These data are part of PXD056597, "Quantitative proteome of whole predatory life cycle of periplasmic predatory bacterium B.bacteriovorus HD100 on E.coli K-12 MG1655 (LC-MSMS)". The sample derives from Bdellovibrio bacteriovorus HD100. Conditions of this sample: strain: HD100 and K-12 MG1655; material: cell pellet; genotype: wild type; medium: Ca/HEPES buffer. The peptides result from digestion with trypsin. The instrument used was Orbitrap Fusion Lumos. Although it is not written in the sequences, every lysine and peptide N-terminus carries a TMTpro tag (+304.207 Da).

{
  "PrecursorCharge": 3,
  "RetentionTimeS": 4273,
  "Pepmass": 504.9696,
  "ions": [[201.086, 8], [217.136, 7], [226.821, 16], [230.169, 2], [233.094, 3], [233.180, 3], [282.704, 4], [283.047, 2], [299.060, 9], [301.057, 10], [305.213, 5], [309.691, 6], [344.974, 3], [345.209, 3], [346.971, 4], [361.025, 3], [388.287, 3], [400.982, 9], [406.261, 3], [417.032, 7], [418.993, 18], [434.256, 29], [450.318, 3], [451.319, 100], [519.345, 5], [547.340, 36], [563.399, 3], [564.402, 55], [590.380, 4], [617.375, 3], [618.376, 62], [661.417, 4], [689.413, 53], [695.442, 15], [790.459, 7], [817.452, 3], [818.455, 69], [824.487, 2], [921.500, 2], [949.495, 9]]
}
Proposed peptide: EIAAEMLK [0.99]
Calculated mass: 1511.8878 Da
Bond coverage: 7 of 7
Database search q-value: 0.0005
Precursor neutral mass: 1511.887 Da
Order taken from the database: none
Peaks accounted for: {"y1": 451.319, "b5": 818.455, "b3": 618.376, "y2": 564.402, "b4": 689.413, "b2": 547.340, "b1": 434.256, "y3": 695.442, "b6": 949.495, "int. AE": 201.086, "a5": 790.459, "tag ion": 305.213, "a2": 519.345, "a4": 661.417, "y2^2": 282.704, "a3": 590.380, "a1": 406.261, "y4": 824.487, "a6": 921.500}